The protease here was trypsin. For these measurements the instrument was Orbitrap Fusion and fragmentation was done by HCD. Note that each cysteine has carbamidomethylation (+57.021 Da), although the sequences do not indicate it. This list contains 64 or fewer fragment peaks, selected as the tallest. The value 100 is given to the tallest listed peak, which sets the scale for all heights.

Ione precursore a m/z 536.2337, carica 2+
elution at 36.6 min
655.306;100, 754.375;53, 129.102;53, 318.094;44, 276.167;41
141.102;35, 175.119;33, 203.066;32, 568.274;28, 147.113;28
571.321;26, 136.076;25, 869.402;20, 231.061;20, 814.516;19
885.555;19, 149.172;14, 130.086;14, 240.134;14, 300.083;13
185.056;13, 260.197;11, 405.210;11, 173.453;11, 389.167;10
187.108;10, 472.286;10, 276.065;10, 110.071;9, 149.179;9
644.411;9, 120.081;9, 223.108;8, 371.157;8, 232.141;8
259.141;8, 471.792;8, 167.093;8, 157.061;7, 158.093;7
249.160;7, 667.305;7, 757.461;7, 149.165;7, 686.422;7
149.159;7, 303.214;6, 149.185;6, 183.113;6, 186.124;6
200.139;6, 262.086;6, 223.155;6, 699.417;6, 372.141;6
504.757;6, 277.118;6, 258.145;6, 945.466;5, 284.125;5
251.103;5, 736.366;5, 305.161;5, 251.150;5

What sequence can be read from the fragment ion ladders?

A neutral mass of 1070.453 Da follows from the precursor at m/z 536.2337 with charge 2+.

y series read C-terminus first; origin at water plus a proton (19.018):
y1 175.119: +156.101 = R
y2 276.167: +101.048 = T
y3 405.210: +129.043 = E
y4 568.274: +163.064 = Y
y5 655.306: +87.032 = S
y6 754.375: +99.069 = V
y7 869.402: +115.027 = D
Last y -> MH+ (whole peptide): 202.06 = a gap consistent with A + M, or D + S

b ions read from the N-terminal end; the starting point is a proton (1.007):
b2 203.066: +202.059 = a gap consistent with A + M, or D + S
b3 318.094: +115.028 = D

These steps get as far as <202.059>DVSYETR, leaving the gaps open.

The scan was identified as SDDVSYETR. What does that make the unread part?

202.059 = SD (calculated 202.059)
Total: 1070.452 Da calculated, 1070.453 Da from the precursor.

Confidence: 99%
Matched peaks: Imm-Y = 136.076, y1-NH3 = 158.093, y1 = 175.119, b2-H2O = 185.056, internal VS = 187.108, b2 = 203.066, internal SY-CO = 223.108, internal DD = 231.061, internal SY = 251.103, y2-NH3 = 259.141, y2 = 276.167, b3-H2O = 300.083, b3 = 318.094, y3 = 405.210, y4 = 568.274, y5 = 655.306, y6-H2O = 736.366, y6 = 754.375, y7 = 869.402